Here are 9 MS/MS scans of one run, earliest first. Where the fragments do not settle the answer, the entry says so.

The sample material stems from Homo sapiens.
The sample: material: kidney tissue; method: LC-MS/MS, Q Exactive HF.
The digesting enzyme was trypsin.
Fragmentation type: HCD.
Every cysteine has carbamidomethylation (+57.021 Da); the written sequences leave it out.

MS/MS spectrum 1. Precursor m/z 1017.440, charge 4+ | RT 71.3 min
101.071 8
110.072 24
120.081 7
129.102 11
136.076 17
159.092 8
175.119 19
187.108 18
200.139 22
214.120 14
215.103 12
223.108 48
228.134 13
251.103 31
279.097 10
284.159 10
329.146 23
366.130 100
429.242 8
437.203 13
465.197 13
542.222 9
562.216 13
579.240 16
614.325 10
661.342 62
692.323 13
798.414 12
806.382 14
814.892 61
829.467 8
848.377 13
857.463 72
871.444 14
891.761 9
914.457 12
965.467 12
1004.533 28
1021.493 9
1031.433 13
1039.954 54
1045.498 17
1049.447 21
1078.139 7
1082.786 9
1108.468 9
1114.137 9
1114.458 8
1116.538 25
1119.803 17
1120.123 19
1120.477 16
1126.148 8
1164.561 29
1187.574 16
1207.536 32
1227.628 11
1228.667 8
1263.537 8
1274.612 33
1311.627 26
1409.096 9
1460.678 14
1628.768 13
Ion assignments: 175.12 [y1 +R], 661.34 [y5], 857.46 [y7 +PV], 429.24 [y7^2], 1004.53 [y8 +F], 1164.56 [y9 +C], 1311.63 [y10 +F], 848.38 [y13^2 +CSH], 1039.95 [y17^2], 1108.47 [y18^2 +H], 1207.54 [y20^2 +PT], 1409.10 [y23^2 +CN(deam)Q], 1049.45 [y27^3], 251.10 [b2 +SY], 366.13 [b3 +D], 465.20 [b4 +V], 579.24 [b5 +N], 692.32 [b6 +I], 1031.43 [y17-NH3^2], 562.22 [b5-NH3], 1120.48 [b21-NH3^2], 223.11 [a2], 437.20 [a4], 187.11 [internal DV-CO], 200.14 [internal NI-CO], 214.12 [internal VN], 215.10 [internal DV], 228.13 [internal NI], 279.10 [internal YD], 329.15 [internal DVN], 101.07 [immonium Q], 110.07 [immonium H], 120.08 [immonium F], 136.08 [immonium Y]
Peptide: SYDVNIQTGSNACN(deam)QPTHPNGDCSHFCFPVPNFQR, probability 0.50; or SYDVNIQTGSNACNQ(deam)PTHPNGDCSHFCFPVPNFQR, probability 0.25; or SYDVNIQTGSNACNQPTHPNGDCSHFCFPVPNFQR with an M+1 precursor, probability 0.10; or SYDVNIQTGSN(deam)ACNQPTHPNGDCSHFCFPVPNFQR, probability 0.10
Source protein: Low-density lipoprotein receptor-related protein 2 (LRP2, P98164) | Species: Homo sapiens

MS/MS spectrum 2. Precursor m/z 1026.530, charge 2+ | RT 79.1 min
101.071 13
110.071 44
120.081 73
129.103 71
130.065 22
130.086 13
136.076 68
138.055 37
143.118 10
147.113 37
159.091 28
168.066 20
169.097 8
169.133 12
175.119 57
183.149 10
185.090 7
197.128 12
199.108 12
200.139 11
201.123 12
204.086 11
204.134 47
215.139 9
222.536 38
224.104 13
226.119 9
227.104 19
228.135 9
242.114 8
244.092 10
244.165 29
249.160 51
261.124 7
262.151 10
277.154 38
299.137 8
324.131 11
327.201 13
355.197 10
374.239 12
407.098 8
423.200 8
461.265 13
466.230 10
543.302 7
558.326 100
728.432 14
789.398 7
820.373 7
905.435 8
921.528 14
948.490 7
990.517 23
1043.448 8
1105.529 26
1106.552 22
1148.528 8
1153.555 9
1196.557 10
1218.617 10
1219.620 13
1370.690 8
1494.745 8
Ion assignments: 147.11 [y1 +K], 204.13 [y2 +G], 374.24 [y4 +GI], 461.27 [y5 +S], 558.33 [y6 +P], 728.43 [y8 +GL], 990.52 [y10 +FD], 1218.62 [y12 +LD], 277.15 [b2 +LY], 1494.75 [b13], 129.10 [y1-H2O], 130.09 [y1-NH3], 249.16 [a2], 224.10 [internal PSG-H2O], 228.14 [internal GIG], 242.11 [internal PSG], 355.20 [internal GLPS], 120.08 [immonium F], 136.08 [immonium Y], 1219.62 [y12 iso1]
Peptide: LYLNSN(deam)KLDFDGLPSGIGK, probability 0.55; or LYLN(deam)SNKLDFDGLPSGIGK, probability 0.35
Positional isomers that this scan does not fully resolve.
Source protein: Protein flightless-1 homolog (FLII, Q13045) | Species: Homo sapiens

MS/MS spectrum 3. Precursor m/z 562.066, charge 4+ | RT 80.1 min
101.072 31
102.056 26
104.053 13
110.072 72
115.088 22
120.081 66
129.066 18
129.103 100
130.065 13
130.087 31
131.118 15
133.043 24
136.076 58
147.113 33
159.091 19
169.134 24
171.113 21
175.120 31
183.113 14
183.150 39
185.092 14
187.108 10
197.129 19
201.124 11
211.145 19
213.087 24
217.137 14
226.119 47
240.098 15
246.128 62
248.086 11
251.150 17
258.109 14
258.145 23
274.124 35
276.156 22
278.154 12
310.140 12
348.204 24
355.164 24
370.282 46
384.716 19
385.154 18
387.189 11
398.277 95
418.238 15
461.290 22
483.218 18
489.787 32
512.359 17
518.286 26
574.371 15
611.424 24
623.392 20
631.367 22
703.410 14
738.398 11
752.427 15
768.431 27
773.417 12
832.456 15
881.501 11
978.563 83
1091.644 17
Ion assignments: 147.11 [y1 +K], 276.16 [y2 +E], 518.29 [y4 +LE], 631.37 [y5 +I], 768.43 [y6 +H], 384.72 [y6^2], 881.50 [y7 +L], 978.56 [y8 +P], 489.79 [y8^2], 1091.64 [y9 +L], 398.28 [b4], 623.39 [b6 +PQ], 752.43 [b7 +E], 129.10 [y1-H2O], 130.09 [y1-NH3], 258.15 [y2-H2O], 130.07 [y2-NH3^2], 387.19 [y3-H2O], 738.40 [y12-NH3^2], 370.28 [a4], 348.20 [internal PLH], 355.16 [internal PQE], 461.29 [internal LPLH], 483.22 [internal PQEQ], 574.37 [internal PLHIL], 703.41 [internal PLHILE], 101.07 [immonium Q], 102.06 [immonium E], 110.07 [immonium H], 133.04 [immonium C(cam)]
Peptide: KIGVPQEQLCLPLHILEEK with an M+1 precursor, probability 0.90
PTMs: only the fixed ones | Source protein: DISP complex protein LRCH3 (LRCH3, Q96II8) | Species: Homo sapiens

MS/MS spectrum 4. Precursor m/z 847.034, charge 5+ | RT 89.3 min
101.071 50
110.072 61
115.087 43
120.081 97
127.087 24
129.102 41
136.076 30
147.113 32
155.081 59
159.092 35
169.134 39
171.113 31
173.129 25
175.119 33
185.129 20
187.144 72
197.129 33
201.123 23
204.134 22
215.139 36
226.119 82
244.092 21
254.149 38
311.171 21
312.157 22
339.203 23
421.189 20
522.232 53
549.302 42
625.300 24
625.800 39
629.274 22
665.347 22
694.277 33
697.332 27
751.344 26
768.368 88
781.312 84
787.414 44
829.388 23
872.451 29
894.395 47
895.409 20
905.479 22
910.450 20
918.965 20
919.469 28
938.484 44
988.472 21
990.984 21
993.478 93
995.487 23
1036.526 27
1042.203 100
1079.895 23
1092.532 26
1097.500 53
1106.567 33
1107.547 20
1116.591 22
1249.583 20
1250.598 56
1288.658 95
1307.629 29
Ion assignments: 147.11 [y1 +K], 204.13 [y2 +G], 421.19 [y4 +GC], 522.23 [y5 +T], 694.28 [y7 +GD], 781.31 [y8 +S], 894.40 [y9 +I], 1092.53 [y11 +VV], 1288.66 [y13 +PV], 990.98 [y19^2], 938.48 [y26^3], 1042.20 [y29^3 +PVD], 155.08 [b2 +GP], 254.15 [b3 +V], 697.33 [b6 +WQE], 768.37 [b7 +A], 993.48 [b9 +PQ], 1106.57 [b10 +L], 1079.90 [b29^3], 129.10 [y1-H2O], 751.34 [b7-NH3], 1116.59 [b20-H2O^2], 127.09 [a2], 169.13 [internal PV-CO], 173.13 [internal IS-CO], 185.13 [internal AI], 187.14 [internal TI-CO], 197.13 [internal PV], 201.12 [internal IS], 215.14 [internal TI], 226.12 [internal PQ], 312.16 [internal PVD], 339.20 [internal PQL], 101.07 [immonium Q], 110.07 [immonium H], 159.09 [immonium W]
Peptide: GPVWQEAPQLPVDPHRDTILNAIEQHPVVVISGDTGCGK with an M+1 precursor, probability 0.80

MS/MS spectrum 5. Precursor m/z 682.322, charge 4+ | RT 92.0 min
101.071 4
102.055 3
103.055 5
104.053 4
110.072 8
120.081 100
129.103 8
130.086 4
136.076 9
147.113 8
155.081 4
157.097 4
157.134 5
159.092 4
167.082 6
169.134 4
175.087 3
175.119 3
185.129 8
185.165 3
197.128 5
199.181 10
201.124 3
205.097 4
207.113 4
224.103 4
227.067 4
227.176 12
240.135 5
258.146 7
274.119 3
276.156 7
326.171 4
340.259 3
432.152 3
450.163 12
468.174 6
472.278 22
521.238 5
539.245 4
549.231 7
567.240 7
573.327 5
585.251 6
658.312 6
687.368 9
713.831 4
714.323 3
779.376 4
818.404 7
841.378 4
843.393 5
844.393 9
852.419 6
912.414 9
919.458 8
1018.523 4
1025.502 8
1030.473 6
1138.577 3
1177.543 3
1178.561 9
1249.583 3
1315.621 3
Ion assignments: 147.11 [y1 +K], 276.16 [y2 +E], 472.28 [y4 +PV], 573.33 [y5 +T], 687.37 [y6 +N], 818.40 [y7 +M], 919.46 [y8 +T], 1018.52 [y9 +V], 1178.56 [y10 +C], 1315.62 [y11 +H], 658.31 [y11^2], 852.42 [y14^2 +FLQ], 585.25 [b6], 129.10 [y1-H2O], 130.09 [y1-NH3], 258.15 [y2-H2O], 713.83 [y12-NH3^2], 227.07 [b2-H2O], 468.17 [b5-H2O], 567.24 [b6-H2O], 102.06 [a1], 155.08 [internal GP], 169.13 [internal PV-CO], 197.13 [internal PV], 201.12 [internal VT], 205.10 [internal FG], 326.17 [internal PVE], 539.25 [internal LQHC], 101.07 [immonium Q], 104.05 [immonium M], 110.07 [immonium H], 120.08 [immonium F]
Peptide: EDGPSVFGSFFLQHCVTMNTPVEK, probability 0.99
PTMs: only the fixed ones | Source protein: Leucine-rich PPR motif-containing protein, mitochondrial (LRPPRC, P42704) | Species: Homo sapiens

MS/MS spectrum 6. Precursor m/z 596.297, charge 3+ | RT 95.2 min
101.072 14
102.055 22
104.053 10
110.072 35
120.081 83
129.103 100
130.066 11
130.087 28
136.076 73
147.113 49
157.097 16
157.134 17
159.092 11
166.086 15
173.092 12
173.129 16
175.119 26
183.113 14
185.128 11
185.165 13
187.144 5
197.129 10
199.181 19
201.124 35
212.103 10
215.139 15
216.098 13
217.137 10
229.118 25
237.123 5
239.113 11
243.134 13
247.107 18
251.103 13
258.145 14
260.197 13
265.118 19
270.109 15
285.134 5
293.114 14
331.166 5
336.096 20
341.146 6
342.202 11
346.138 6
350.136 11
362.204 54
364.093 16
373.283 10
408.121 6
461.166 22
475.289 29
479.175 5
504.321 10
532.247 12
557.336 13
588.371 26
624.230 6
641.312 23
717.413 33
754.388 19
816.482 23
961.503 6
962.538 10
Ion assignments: 147.11 [y1 +K], 362.20 [y3 +SQ], 475.29 [y4 +I], 588.37 [y5 +I], 717.41 [y6 +E], 816.48 [y7 +V], 293.11 [b2 +EY], 479.18 [b4 +AD], 129.10 [y1-H2O], 130.09 [y1-NH3], 258.15 [y2-NH3], 173.09 [y3-NH3^2], 346.14 [b3-H2O], 461.17 [b4-H2O], 624.23 [b5-H2O], 102.06 [a1], 265.12 [a2], 342.20 [internal LVE], 350.14 [internal YAD], 101.07 [immonium Q], 136.08 [immonium Y]
Peptide: EYADYESLVEIISQK, probability 0.99
PTMs: none | Source protein: Peptide chain release factor 1-like, mitochondrial (MTRF1L, Q9UGC7) | Species: Homo sapiens

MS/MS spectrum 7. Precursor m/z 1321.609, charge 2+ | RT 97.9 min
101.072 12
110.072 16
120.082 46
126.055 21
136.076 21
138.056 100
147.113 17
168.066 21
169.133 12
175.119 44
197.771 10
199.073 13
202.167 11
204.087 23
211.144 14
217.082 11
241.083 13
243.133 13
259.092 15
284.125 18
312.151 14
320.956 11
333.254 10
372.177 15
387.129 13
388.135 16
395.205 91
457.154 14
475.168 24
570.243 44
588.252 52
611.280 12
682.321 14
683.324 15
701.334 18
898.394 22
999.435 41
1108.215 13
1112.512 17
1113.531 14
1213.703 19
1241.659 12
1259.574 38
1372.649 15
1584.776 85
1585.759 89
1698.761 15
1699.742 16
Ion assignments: 175.12 [y1 +R], 395.21 [y3 +YG], 611.28 [y5 +TD], 682.32 [y6 +A], 898.39 [y8 +SE], 999.44 [y9 +T], 1112.51 [y10 +L], 1259.57 [y11 +F], 1372.65 [y12 +L], 1584.78 [y14 +PD], 588.25 [b5], 701.33 [b6 +I], 312.15 [b3-H2O], 570.24 [b5-H2O], 683.32 [b6-H2O], 199.07 [internal SE-H2O], 217.08 [internal SE], 241.08 [internal EE-H2O], 243.13 [internal EI], 259.09 [internal EE], 372.18 [internal EEI], 388.14 [internal EEE], 457.15 [internal EN(deam)PD], 475.17 [internal SEEE], 120.08 [immonium F], 136.08 [immonium Y]
Peptide: LSEEEILEN(deam)PDLFLTSEATDYGR, probability 0.70; or LSEEEILENPDLFLTSEATDYGR with an M+1 precursor, probability 0.20
The extra dalton could be deamidation or an isotope peak.
Source protein: Reticulocalbin-2 (RCN2, Q14257) | Species: Homo sapiens

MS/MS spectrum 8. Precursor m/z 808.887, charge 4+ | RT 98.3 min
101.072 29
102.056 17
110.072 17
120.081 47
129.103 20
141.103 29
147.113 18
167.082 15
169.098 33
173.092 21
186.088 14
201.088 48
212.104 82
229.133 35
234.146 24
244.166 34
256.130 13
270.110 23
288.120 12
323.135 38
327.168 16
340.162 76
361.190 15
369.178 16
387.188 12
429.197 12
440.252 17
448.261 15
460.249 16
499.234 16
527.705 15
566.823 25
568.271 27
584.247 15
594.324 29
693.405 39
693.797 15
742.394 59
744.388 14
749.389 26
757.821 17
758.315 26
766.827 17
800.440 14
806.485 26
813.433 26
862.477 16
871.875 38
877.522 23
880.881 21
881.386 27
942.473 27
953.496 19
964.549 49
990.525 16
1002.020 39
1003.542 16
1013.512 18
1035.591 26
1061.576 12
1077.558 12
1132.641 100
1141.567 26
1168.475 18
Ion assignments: 147.11 [y1 +K], 234.15 [y2 +S], 594.32 [y5 +NFV], 693.41 [y6 +V], 806.49 [y7 +I], 877.52 [y8 +A], 964.55 [y9 +S], 1035.59 [y10 +A], 1132.64 [y11 +P], 566.82 [y11^2], 186.09 [b2 +QG], 766.83 [b14^2], 880.88 [b16^2 +LD], 129.10 [y1-H2O], 942.47 [y18-NH3^2], 527.71 [b10-H2O^2], 1168.48 [b11-NH3], 584.25 [b11-H2O^2], 693.80 [b13-NH3^2], 757.82 [b14-H2O^2], 758.32 [b14-NH3^2], 871.88 [b16-H2O^2], 101.07 [a1], 141.10 [internal PA-CO], 169.10 [internal PA], 173.09 [internal AE-CO], 201.09 [internal AE], 256.13 [internal PAS], 327.17 [internal PASA], 361.19 [internal VNF], 429.20 [internal AELD], 440.25 [internal PASAI], 102.06 [immonium E], 110.07 [immonium H], 120.08 [immonium F], 881.39 [b16^2 iso1]
Peptide: QGSTTDNACHLFAELDPN(deam)QPASAIVNFVSK, probability 0.40; or QGSTTDNACHLFAELDPNQ(deam)PASAIVNFVSK, probability 0.25; or QGSTTDNACHLFAELDPNQPASAIVNFVSK with an M+1 precursor, probability 0.15; or QGSTTDN(deam)ACHLFAELDPNQPASAIVNFVSK, probability 0.05
Source protein: Tensin-1 (TNS1, Q9HBL0) | Species: Homo sapiens

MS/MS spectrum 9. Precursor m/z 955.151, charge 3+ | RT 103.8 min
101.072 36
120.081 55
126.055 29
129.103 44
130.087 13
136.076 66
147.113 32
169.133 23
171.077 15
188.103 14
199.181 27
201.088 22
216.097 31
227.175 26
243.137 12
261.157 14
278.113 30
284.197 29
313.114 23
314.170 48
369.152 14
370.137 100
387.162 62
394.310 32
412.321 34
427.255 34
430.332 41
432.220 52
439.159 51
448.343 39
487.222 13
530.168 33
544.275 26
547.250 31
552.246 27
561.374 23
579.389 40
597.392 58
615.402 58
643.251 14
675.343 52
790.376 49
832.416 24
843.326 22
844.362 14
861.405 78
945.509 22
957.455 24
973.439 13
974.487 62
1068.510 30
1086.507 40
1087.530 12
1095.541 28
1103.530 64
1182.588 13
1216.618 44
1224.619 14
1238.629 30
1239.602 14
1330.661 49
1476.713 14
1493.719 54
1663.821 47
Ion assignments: 147.11 [y1 +K], 261.16 [y2 +N], 188.10 [y3^2 +N], 432.22 [y4 +G], 547.25 [y5 +D], 675.34 [y6 +K], 790.38 [y7 +D], 861.41 [y8 +A], 974.49 [y9 +I], 1103.53 [y10 +E], 1216.62 [y11 +L], 1330.66 [y12 +N], 1493.72 [y13 +Y], 1663.82 [y15 +GI], 832.42 [y15^2], 945.51 [y17^2 +LL], 1238.63 [y22^2], 216.10 [b2 +QS], 387.16 [b4 +NG], 973.44 [b9], 129.10 [y1-H2O], 130.09 [y1-NH3], 957.46 [y9-NH3], 1476.71 [y13-NH3], 313.11 [b3-NH3], 369.15 [b4-H2O], 370.14 [b4-NH3], 530.17 [b5-NH3], 643.25 [b6-NH3], 843.33 [b8-NH3], 1068.51 [b10-H2O], 1182.59 [b11-NH3], 1239.60 [b12-NH3], 101.07 [a1], 199.18 [internal LL-CO], 201.09 [internal EA], 227.18 [internal LL], 278.11 [internal YN], 284.20 [internal LLG], 314.17 [internal IEA], 427.26 [internal IEAL], 136.08 [immonium Y]
Peptide: QSNGCIEALLLGIYNLEIADKDGNNK with an M+1 precursor, probability 0.90
PTMs: only the fixed ones | Source protein: Hyccin 2 (HYCC2, Q8IXS8) | Species: Homo sapiens